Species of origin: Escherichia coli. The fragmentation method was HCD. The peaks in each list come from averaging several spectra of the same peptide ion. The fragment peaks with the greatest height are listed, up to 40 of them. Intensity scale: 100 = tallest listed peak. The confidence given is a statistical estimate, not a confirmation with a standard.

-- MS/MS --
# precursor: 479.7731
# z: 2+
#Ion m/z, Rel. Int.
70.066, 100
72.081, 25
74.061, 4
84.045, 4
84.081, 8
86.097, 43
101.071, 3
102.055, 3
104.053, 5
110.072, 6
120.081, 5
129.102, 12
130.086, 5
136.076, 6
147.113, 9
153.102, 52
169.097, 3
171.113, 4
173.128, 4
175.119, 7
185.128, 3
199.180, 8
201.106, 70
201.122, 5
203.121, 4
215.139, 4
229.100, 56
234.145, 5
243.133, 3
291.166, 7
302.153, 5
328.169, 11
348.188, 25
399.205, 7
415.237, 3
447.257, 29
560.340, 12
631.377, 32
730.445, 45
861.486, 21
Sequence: PMVAIVGGSK (99%)
Calculated mass: 957.5317 Da
Assigned peaks: [(70.066, "immonium P"), (72.081, "immonium V"), (84.081, "immonium K-17"), (86.097, "immonium L/I"), (104.053, "immonium M"), (129.102, "y1-18"), (130.086, "y1-17"), (147.113, "y1"), (171.113, "VA internal"), (185.128, "AI internal"), (201.106, "a2"), (229.100, "b2"), (234.145, "y2"), (291.166, "y3"), (302.153, "MVA internal"), (328.169, "b3"), (348.188, "y4"), (399.205, "b4"), (415.237, "MVAI internal"), (447.257, "y5"), (560.340, "y6"), (631.377, "y7"), (730.445, "y8"), (861.486, "y9")]